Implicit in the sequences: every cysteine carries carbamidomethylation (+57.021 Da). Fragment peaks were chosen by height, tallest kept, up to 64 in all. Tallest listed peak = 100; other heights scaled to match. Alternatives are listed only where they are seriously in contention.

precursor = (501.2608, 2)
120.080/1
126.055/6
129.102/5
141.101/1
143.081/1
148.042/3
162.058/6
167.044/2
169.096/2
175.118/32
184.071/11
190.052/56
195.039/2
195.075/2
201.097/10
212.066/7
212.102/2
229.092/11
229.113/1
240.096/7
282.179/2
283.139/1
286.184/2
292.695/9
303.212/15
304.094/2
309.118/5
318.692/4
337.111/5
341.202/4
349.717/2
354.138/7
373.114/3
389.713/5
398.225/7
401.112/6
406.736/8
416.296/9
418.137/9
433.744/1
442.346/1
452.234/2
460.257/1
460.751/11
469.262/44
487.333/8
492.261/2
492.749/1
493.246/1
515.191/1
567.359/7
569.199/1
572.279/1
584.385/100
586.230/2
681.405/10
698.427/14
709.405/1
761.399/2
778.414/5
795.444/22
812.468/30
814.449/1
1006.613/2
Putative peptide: (ac)-M(ox)NNPAIKR
Match probability: 0.99
Next best: -
Molecular formula: C41H72N14O13S; Precursor mass error: -5.3 ppm; Explained intensity: 83%; Backbone bonds with an ion: 7 of 7; Measured neutral mass: 1000.507 Da
Labelled peaks:
141.101 → int(PA-CO)
162.058 → a1
169.096 → int(PA)
175.118 → y1
190.052 → b1
201.097 → int(NN-CO)
212.102 → int(NP)
229.092 → int(NN)
240.096 → b2-CH4SO
282.179 → int(PAI)
283.139 → int(NPA)
286.184 → y2-NH3
292.695 → y5²⁺
303.212 → y2
304.094 → b2
341.202 → y6-NH3²⁺
349.717 → y6²⁺
354.138 → b3-CH4SO
398.225 → y7-NH3²⁺
401.112 → b3-NH3
406.736 → y7²⁺
416.296 → y3
418.137 → b3
469.262 → parent-CH4SO²⁺
487.333 → y4
492.749 → parent-NH3²⁺
493.246 → parent-NH3²⁺ M+1
515.191 → b4
567.359 → y5-NH3
569.199 → b5-NH3
584.385 → y5
586.230 → b5
681.405 → y6-NH3
698.427 → y6
795.444 → y7-NH3
812.468 → y7

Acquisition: Species of origin: Homo sapiens. Cleavage enzyme: trypsin. The spectra were recorded with HCD fragmentation.